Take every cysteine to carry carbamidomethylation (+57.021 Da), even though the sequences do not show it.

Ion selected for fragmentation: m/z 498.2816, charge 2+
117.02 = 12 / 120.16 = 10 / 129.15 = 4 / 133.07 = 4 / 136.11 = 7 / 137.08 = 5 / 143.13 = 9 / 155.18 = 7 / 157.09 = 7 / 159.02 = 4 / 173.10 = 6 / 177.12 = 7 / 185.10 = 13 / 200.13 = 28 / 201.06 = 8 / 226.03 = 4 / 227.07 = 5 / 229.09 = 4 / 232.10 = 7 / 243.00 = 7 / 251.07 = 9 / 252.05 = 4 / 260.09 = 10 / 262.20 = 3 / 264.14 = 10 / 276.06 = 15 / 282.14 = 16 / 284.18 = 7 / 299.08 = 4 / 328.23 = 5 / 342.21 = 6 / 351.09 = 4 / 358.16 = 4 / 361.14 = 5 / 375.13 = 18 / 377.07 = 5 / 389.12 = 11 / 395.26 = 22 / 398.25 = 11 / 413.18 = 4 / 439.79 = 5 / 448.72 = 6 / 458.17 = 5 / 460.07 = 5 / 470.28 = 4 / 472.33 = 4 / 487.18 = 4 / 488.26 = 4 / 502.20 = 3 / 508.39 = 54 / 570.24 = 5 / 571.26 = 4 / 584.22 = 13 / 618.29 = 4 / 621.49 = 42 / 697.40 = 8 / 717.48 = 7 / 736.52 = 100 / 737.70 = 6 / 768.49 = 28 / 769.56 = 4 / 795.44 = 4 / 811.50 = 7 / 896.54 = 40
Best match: VCDIILPR[Label:13C(6)15N(4)]
Reliability: near certain
Elemental formula: C37[13C]6H76N8[15N]4O12S | Monoisotopic mass: 994.5509 Da | Error: -2.3 ppm | Share of listed intensity explained: 52% | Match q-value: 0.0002 | Protein match: Pre-mRNA-splicing factor 38A (PRPF38A, Q8NAV1) | Position in protein: 157-164 | Protein's organism: Homo sapiens | Observed mass: 994.549 Da | Order not fixed by the main ion series: none
Peak labels: 185.10 y(1), 282.14 y(2), 395.26 y(3), 508.39 y(4), 621.49 y(5), 736.52 y(6), 896.54 y(7), 448.72 y(7) 2+, 260.09 b(2), 375.13 b(3), 488.26 b(4), 811.50 b(7), 264.14 y(2)-H2O, 470.28 b(4)-H2O, 232.10 a(2), 737.70 y(6) isotope

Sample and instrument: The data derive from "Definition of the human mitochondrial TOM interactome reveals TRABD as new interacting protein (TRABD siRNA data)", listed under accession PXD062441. The biological source of the sample is Homo sapiens. Recorded for this sample: strain: HEK293 Flp-In T-REx; material: whole cell lysate; medium: SILAC DMEM high glucose with 10% dialyzed FBS; time: 72 h after siRNA transfection; silac mix: TRABD siRNA versus non-targeting siRNA. Enzymatic digestion was performed using trypsin. Fragmentation: HCD; instrument: Orbitrap Ascend. MS2 resolution: low (0.5 m/z tolerance).